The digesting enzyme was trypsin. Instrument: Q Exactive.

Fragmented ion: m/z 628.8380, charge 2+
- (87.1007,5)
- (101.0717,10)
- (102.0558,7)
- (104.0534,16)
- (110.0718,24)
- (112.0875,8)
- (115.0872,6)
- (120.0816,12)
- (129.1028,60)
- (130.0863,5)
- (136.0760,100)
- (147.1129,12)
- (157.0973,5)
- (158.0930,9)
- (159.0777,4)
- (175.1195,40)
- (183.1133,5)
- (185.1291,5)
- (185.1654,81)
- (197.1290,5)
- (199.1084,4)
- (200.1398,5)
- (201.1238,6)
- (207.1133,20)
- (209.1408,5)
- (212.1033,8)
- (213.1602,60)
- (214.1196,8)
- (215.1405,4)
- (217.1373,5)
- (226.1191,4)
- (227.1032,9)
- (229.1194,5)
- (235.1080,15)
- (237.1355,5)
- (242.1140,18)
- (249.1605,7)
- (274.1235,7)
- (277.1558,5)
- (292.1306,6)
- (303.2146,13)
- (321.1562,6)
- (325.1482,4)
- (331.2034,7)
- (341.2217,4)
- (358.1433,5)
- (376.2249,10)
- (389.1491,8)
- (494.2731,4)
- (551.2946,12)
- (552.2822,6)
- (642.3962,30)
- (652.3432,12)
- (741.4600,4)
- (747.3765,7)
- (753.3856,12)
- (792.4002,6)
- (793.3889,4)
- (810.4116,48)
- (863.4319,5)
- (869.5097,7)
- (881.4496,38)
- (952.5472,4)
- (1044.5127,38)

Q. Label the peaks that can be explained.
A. 112.0875 is R-NH3 immonium, 129.1028 is int. GV-CO, 136.0760 is Y immonium, 157.0973 is int. GV, 158.0930 is y1-NH3, 159.0777 is int. GT, 175.1195 is y1, 185.1654 is a2, 207.1133 is int. YA-CO, 213.1602 is b2, 214.1196 is int. GGV, 235.1080 is int. YA, 249.1605 is int. LY-CO, 277.1558 is int. LY, 292.1306 is int. YAG, 321.1562 is y2-NH3, 376.2249 is b3, 494.2731 is y4, 551.2946 is y5, 652.3432 is y6, 753.3856 is y7, 792.4002 is y8-H2O, 793.3889 is y8-NH3, 810.4116 is y8, 863.4319 is y9-H2O, 881.4496 is y9, 1044.5127 is y10

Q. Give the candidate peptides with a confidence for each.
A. VLYAGTTGGVYR
ID confidence: 0.99

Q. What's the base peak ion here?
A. The peak at m/z 136.0760 comes from Y immonium, that is, the immonium ion of tyrosine.